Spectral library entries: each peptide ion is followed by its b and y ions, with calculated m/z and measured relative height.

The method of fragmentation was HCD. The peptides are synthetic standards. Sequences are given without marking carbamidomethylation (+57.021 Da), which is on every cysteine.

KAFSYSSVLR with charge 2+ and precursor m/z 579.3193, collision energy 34
1029.536; 87% (y9)
958.499; 100% (y8)
811.431; 71% (y7)
724.399; 37% (y6)
597.303; 4% (b5)
561.336; 38% (y5)
474.303; 12% (y4)
434.240; 6% (b4)
387.271; 4% (y3)
347.208; 15% (b3)
288.203; 6% (y2)
200.139; 29% (b2)
175.119; 40% (y1)

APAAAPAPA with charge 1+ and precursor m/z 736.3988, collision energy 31
665.362; 4% (y8)
647.351; 4% (b8)
568.309; 4% (y7)
550.298; 28% (b7)
497.272; 21% (y6)
479.261; 23% (b6)
426.235; 13% (y5)
382.208; 48% (b5)
355.198; 48% (y4)
311.171; 75% (b4)
258.145; 9% (y3)
240.134; 47% (b3)
187.108; 100% (y2)
169.097; 31% (b2)

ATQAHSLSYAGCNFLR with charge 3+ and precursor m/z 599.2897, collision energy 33
1287.615; 3% (y11)
1200.583; 1% (y10)
1087.499; 9% (y9)
1030.495; 3% (b10)
1000.467; 6% (y8)
959.458; 8% (b9)
837.404; 46% (y7)
812.388; 1% (y14²⁺)
796.395; 23% (b8)
766.366; 100% (y6)
748.359; 1% (y13²⁺)
712.841; 2% (y12²⁺)
709.363; 31% (b7)
596.279; 9% (b6)
549.314; 34% (y4)
509.247; 8% (b5)
500.737; 1% (y8²⁺)
480.233; 2% (b9²⁺)
435.271; 14% (y3)
419.205; 3% (y7²⁺)
383.687; 4% (y6²⁺)
372.188; 3% (b4)
355.176; 9% (y5²⁺)
301.151; 1% (b3)
288.203; 10% (y2)
175.119; 22% (y1)
173.092; 8% (b2)

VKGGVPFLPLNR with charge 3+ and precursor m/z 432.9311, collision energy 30
798.487; 3% (b8)
759.451; 2% (y6)
685.403; 30% (b7)
612.383; 8% (y5)
538.335; 5% (b6)
499.299; 100% (y4)
441.282; 8% (b5)
402.246; 13% (y3)
343.205; 1% (b7²⁺)
342.214; 4% (b4)
306.695; 2% (y5²⁺)
289.162; 5% (y2)
269.671; 8% (b6²⁺)
250.153; 33% (y4²⁺)
175.119; 5% (y1)

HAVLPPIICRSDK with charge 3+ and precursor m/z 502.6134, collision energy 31
1085.577; 10% (y9)
988.524; 25% (y8)
891.472; 21% (y7)
778.388; 62% (y6)
728.445; 15% (b7)
684.887; 10% (y12²⁺)
680.364; 5% (b12²⁺)
665.304; 33% (y5)
649.368; 8% (y11²⁺)
599.834; 10% (y10²⁺)
543.292; 90% (y9²⁺)
518.309; 23% (b5)
505.273; 4% (y4)
494.766; 14% (y8²⁺)
421.256; 100% (b4)
389.697; 11% (y6²⁺)
349.172; 3% (y3)
333.155; 3% (y5²⁺)
308.172; 27% (b3)
259.658; 75% (b5²⁺)
209.103; 32% (b2)
147.113; 24% (y1)

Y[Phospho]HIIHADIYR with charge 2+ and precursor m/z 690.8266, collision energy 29
1206.534; 6% (b9)
1043.471; 5% (b8)
1000.557; 69% (y8)
930.387; 32% (b7)
887.473; 93% (y7)
815.360; 7% (b6)
774.389; 84% (y6)
744.323; 16% (b5)
637.330; 30% (y5)
607.264; 39% (b4)
569.312; 21% (y9²⁺)
566.293; 6% (y4)
522.239; 5% (b8²⁺)
494.180; 69% (b3)
451.266; 45% (y3)
381.096; 100% (b2)
338.182; 7% (y2)
175.119; 30% (y1)

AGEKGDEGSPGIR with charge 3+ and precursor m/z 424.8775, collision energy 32
887.422; 3% (y9)
831.348; 2% (b9)
744.316; 10% (b8)
687.294; 3% (b7)
601.294; 2% (y12²⁺)
586.331; 7% (y6)
558.252; 10% (b6)
529.309; 6% (y5)
508.262; 3% (y10²⁺)
443.225; 2% (b5)
442.277; 100% (y4)
386.203; 1% (b4)
372.662; 1% (b8²⁺)
345.224; 42% (y3)
344.151; 3% (b7²⁺)
288.203; 4% (y2)
265.158; 2% (y5²⁺)
258.108; 2% (b3)
221.642; 61% (y4²⁺)
175.119; 12% (y1)
129.066; 6% (b2)

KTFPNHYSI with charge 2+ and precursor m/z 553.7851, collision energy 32
978.468; 34% (y8)
975.468; 7% (b8)
888.436; 12% (b7)
877.420; 67% (y7)
730.352; 100% (y6)
725.373; 100% (b6)
633.299; 12% (y5)
588.314; 38% (b5)
519.256; 34% (y4)
488.238; 28% (b8²⁺)
444.722; 17% (b7²⁺)
382.197; 7% (y3)
377.218; 12% (b3)
365.680; 5% (y6²⁺)
363.190; 69% (b6²⁺)
230.150; 17% (b2)
219.134; 47% (y2)
132.102; 12% (y1)
110.071; 55% (Imm-H)